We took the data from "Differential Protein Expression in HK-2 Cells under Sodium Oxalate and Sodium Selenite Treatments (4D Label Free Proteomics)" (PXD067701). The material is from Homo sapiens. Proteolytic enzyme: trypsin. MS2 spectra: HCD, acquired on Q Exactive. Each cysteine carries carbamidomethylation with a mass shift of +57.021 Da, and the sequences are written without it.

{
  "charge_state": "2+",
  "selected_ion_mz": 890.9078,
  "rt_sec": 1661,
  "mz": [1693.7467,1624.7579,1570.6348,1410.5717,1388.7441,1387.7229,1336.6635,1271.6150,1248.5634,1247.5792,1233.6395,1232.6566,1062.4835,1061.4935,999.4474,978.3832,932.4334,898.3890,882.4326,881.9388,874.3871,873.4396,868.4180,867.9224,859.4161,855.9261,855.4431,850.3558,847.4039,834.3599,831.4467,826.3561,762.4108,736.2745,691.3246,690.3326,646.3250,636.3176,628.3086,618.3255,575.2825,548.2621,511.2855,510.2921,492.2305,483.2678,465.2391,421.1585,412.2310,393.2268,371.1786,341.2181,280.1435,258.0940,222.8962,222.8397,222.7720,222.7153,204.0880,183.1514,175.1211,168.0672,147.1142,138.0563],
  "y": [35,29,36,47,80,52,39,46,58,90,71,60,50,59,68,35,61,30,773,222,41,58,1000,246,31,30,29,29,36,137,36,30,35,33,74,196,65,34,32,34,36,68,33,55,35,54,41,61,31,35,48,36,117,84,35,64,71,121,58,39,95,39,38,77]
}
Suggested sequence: IPCYWENQPTGCQK
Estimated probability: 90%
Chemical formula: C77H113N21O24S2
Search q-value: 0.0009
Observed mass: 1779.801 Da
Specificity: one end was not made by the enzyme
Stretches of unproven order: P2-C3, Y4-E6, N7-Q8, P9-T10, G11-Q13
Fragment assignments:
mz,ion
147.1142,y1
492.2305,y4
690.3326,y6
932.4334,y8
834.3599,y13++
371.1786,b3
183.1514,a2